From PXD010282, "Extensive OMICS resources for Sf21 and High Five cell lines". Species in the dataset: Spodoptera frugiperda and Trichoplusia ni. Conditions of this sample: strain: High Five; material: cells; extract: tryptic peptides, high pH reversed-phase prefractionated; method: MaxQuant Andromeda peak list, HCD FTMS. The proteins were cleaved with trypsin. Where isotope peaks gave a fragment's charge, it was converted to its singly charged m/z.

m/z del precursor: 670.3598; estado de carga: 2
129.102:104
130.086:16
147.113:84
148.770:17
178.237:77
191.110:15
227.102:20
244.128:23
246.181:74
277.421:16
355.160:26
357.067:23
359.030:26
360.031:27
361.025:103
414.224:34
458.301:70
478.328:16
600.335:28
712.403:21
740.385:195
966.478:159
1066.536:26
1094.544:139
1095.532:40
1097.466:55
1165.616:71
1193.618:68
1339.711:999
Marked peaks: 129.102 is y1-H2O | 130.086 is y1-NH3 | 147.113 is y1 | 246.181 is y2 | 355.160 is internal-PEQ | 414.224 is b3 | 600.335 is y5 | 740.385 is b7 | 966.478 is b9 | 1094.544 is b10 | 1165.616 is a11 | 1193.618 is b11 | 1339.711 is parent
Potential peptides:
#1 RAWPAGTPEQVK (90%)
Error: +0.5 ppm
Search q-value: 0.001
Taxon: Trichoplusia ni